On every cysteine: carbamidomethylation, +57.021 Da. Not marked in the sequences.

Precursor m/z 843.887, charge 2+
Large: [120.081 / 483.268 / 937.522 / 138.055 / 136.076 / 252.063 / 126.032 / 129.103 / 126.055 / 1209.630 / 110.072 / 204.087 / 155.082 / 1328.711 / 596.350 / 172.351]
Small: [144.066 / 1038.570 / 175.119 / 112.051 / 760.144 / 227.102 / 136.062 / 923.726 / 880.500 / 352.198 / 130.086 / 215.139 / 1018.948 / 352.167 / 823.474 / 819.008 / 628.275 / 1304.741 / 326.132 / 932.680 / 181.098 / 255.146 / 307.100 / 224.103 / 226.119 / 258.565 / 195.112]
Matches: {"FSY(ph)GNTGGNLLGGPPR": 0.60, "FS(ph)YGNTGGNLLGGPPR": 0.40}
From protein: von Willebrand factor A domain-containing protein 5A (A0A913XKD6)
Identified fragments, assuming the first: {"120.081": "F immonium", "136.076": "Y immonium", "155.082": "GP internal", "175.119": "y1", "195.112": "PP internal", "255.146": "y2-17", "352.198": "y3-17", "483.268": "y5", "596.350": "y6", "823.474": "y8", "880.500": "y9", "937.522": "y10", "1038.570": "y11", "1209.630": "y13"}

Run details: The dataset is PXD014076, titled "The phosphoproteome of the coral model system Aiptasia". The sample derives from Exaiptasia diaphana. Experimental condition: material: whole anemones; extract: TiO2 phosphopeptide enrichment after high pH fractionation. Proteolysis: trypsin. The peak lists were processed by MaxQuant, which moves fragments of known charge to their 1+ m/z.